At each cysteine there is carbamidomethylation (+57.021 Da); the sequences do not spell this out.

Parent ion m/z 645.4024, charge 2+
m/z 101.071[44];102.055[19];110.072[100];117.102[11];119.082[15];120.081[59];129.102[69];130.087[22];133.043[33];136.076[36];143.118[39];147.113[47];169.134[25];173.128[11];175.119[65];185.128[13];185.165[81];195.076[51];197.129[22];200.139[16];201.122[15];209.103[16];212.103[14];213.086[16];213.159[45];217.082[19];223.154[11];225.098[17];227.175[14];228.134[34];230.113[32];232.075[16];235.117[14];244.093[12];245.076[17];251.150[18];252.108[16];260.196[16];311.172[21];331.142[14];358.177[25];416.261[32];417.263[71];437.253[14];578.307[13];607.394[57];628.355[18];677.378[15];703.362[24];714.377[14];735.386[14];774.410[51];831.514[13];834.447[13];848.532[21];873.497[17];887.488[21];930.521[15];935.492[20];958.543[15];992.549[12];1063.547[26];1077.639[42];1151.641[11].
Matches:
#1 LVTQQLPHLLK - 0.99
Modified residues: none | Molecular formula: C60H104N16O15 | Theoretical neutral mass: 1288.7867 Da | Bonds covered: 5 of 10 | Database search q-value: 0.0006 | Protein's organism: Homo sapiens | Cleavage: one end was not made by the enzyme | Order not fixed by the main ion series: L1-V2, T3-Q4, Q5-L6, P7-L9
Peaks accounted for:
| m/z | ion |
|---|---|
| 110.072 | Imm-H |
| 185.165 | a2 |
| 129.102 | y1-H2O |
| 607.394 | y5 |
| 147.113 | y1 |
| 213.159 | b2 |
| 101.071 | Imm-Q |
| 1077.639 | y9 |
| 416.261 | y7-NH3 2+ |
| 130.087 | y1-NH3 |
| 848.532 | y7 |
| 260.196 | y2 |
| 831.514 | y7-NH3 |

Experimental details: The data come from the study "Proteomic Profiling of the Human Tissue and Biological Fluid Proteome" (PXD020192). organism=Homo sapiens. Sample details: material: medulla oblongata; clinical group: normal. Digestion protease: trypsin. These are HCD spectra acquired on Q Exactive HF.